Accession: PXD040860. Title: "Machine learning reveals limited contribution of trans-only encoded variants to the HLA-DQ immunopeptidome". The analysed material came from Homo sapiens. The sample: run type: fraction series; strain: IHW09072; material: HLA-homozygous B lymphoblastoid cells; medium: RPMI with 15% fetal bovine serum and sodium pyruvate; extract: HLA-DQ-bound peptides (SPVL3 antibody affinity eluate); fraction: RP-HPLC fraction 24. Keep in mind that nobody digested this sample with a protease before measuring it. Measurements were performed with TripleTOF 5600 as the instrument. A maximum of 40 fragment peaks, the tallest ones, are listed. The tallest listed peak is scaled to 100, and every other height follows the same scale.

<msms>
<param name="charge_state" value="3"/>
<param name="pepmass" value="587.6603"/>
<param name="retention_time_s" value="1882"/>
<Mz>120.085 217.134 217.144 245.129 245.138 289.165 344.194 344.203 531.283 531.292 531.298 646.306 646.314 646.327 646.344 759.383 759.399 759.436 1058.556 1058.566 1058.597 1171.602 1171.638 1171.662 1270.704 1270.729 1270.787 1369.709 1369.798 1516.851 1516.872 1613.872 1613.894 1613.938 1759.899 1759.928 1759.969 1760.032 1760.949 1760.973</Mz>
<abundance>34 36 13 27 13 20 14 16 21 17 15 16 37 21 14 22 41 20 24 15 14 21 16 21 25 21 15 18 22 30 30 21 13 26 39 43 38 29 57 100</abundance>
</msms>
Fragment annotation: {"289.165": "y_2", "531.292": "y_4", "646.314": "y_5", "759.399": "y_6", "1058.556": "y_9", "1171.638": "y_10", "1270.704": "y_11", "1369.798": "y_12", "1516.851": "y_13", "1613.894": "y_14", "245.129": "b_2", "217.134": "a_2", "1760.973": "parent", "344.194": "int. PFV"}
Top candidate: FPFVVLGNKIDLENR
P(correct): 0.99
Modifications: none | Precursor mass error: -1.7 ppm | Bonds covered: 10 of 14 | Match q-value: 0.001 | Organism: Homo sapiens | Observed mass: 1759.959 Da | Residues the ladder does not order: G7-K9, L12-E13, N14-R15